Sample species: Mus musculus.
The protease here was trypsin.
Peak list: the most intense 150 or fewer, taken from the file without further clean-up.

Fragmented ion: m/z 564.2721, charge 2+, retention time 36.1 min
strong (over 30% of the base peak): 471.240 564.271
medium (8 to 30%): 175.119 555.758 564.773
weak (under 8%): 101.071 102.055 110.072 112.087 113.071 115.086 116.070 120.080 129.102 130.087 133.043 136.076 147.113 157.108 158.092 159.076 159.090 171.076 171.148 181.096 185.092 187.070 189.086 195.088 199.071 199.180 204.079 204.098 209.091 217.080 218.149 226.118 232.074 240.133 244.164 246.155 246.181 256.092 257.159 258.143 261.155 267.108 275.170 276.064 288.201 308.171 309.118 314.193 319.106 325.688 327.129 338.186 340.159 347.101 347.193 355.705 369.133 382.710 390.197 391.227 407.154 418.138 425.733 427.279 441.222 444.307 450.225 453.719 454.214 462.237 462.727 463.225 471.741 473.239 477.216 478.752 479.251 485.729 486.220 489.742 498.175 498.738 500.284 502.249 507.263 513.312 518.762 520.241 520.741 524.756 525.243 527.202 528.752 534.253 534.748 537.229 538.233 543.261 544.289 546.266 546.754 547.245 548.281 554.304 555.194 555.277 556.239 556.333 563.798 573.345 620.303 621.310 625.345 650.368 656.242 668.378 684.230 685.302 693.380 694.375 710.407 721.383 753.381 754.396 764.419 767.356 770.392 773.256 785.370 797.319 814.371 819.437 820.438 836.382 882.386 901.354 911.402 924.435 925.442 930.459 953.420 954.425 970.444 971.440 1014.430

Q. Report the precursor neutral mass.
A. Taking the proton mass 1.00728 off the m/z and then multiplying by 2 gives 1126.530 Da.

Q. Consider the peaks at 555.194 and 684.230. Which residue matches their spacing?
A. A residue mass of 129.043, that of glutamate (E), matches the observed gap of 129.036.

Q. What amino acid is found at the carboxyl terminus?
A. The residue is arginine (R).

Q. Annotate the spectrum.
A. 102.055 (imm E), 110.072 (imm H), 112.087 (imm R-NH3), 133.043 (imm C(cam)), 157.108 (y1-H2O), 158.092 (y1-NH3), 159.076 (a2), 175.119 (y1), 187.070 (b2), 204.079 (internal-C(+57.02)A-CO), 232.074 (internal-C(+57.02)A), 267.108 (internal-HE), 276.064 (internal-DC(+57.02)), 314.193 (y2-NH3), 319.106 (a3), 347.101 (b3), 347.193 (y5-NH3++), 355.705 (y5++), 369.133 (internal-C(+57.02)AH), 382.710 (y6-NH3++), 391.227 (y6++), 418.138 (b4), 427.279 (y3-NH3), 444.307 (y3), 462.237 (y7-H2O++), 462.727 (y7-NH3++), 463.225 (y7-NH3++ iso1), 471.240 (y7++), 471.741 (y7++ iso1), 477.216 (b8++), 498.175 (internal-C(+57.02)AHE), 520.241 (y8-NH3++), 520.741 (y8-NH3++ iso1), 527.202 (a5), 528.752 (y8++), 555.194 (b5), 555.277 (parent-H2O++), 555.758 (parent-NH3++), 564.271 (parent++), 564.773 (parent++ iso1), 573.345 (y4), 656.242 (a6), 684.230 (b6), 693.380 (y5-NH3), 710.407 (y5), 764.419 (y6-NH3), 797.319 (b7), 924.435 (y7-NH3), 925.442 (y7-NH3 iso1), 953.420 (b8), 954.425 (b8 iso1)

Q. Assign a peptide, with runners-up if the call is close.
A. ADC(+57.02)AHELRR
Chance of being right: 99%

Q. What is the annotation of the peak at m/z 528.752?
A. The ion at m/z 528.752 is y8++, corresponding to the last 8 residues (DCAHELRR), charge 2+.

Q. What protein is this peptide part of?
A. Dehydrogenase/reductase SDR family member 1 (Dhrs1, Q99L04), residues 175 to 183.

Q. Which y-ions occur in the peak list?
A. y1, y3, y4, y5, y6, y7 and y8.

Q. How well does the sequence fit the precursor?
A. The calculated m/z is 564.2724, so the error is -0.5 ppm.